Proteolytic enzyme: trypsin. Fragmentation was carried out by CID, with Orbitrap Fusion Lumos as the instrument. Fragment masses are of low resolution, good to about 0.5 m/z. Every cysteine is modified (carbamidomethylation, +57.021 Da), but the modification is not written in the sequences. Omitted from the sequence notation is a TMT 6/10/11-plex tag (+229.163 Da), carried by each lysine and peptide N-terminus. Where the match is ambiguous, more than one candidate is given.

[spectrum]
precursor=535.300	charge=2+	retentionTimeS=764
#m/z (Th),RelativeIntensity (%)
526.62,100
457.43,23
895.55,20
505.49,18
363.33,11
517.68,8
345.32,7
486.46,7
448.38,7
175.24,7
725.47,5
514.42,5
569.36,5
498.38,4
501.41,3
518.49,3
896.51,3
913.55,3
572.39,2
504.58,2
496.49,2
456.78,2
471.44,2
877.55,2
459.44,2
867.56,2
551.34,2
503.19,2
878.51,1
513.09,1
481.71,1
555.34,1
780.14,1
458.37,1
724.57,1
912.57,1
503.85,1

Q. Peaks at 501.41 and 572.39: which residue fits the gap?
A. The residue mass of alanine (A) is 71.04, which matches the gap of 70.98.

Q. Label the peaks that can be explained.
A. p-18(2+) (526.62); b6 (895.55); y6(2+) (363.33); b1 (345.32); b6(2+) (448.38); y1 (175.24); y6 (725.47); y5 (569.36); y4 (498.38); b2 (501.41); b6 M+1 (896.51); b3 (572.39); b6-18 (877.55); b3-17 (555.34)

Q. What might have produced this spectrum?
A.
#1 DRAPPER: 90%

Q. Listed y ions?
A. y1, y4, y5 and y6.